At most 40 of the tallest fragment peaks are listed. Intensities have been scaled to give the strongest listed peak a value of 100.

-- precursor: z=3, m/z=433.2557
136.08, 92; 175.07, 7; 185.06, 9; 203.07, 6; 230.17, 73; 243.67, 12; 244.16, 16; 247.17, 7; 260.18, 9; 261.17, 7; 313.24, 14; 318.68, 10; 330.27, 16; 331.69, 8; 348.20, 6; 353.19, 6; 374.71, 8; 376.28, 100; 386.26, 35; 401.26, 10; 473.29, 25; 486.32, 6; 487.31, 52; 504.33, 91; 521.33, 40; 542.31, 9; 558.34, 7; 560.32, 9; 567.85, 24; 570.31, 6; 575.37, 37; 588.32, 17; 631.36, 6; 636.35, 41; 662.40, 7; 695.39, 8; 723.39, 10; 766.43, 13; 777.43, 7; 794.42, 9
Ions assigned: 376.28 [y1] | 504.33 [y2] | 575.37 [y3] | 662.40 [y4] | 777.43 [y5] | 567.85 [y6^2] | 521.33 [b2] | 261.17 [b2^2] | 636.35 [b3] | 318.68 [b3^2] | 723.39 [b4] | 794.42 [b5] | 486.32 [y2-18] | 487.31 [y2-17] | 244.16 [y2-17^2] | 558.34 [y3-17] | 353.19 [b4-18^2] | 695.39 [a4] | 766.43 [a5] | 175.07 [internal DS-28] | 185.06 [internal DS-18] | 203.07 [internal DS] | 473.29 [internal K(tmt)D] | 542.31 [internal K(tmt)DS-18] | 560.32 [internal K(tmt)DS] | 631.36 [internal K(tmt)DSA] | 136.08 [imm(Y)] | 230.17 [whole tag]
First choice: YK(tmt)DSAQK(tmt)
Confidence in the match: very strong, 99%
PTMs: a TMT 6/10/11-plex tag on K2 and a TMT 6/10/11-plex tag on K7
Formula: C52[13C]8H98N12[15N]2O17
Monoisotopic mass: 1296.7443 Da
Error: +0.7 ppm
Explained intensity: 83%
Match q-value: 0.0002
Measured neutral mass: 1296.745 Da
Residues the ladder does not order: none

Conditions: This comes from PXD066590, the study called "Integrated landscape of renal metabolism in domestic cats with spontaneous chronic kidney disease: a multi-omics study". This one is from Felis catus. Sample details: material: kidney medulla. Digested with trypsin. Data were collected on Orbitrap Fusion Lumos.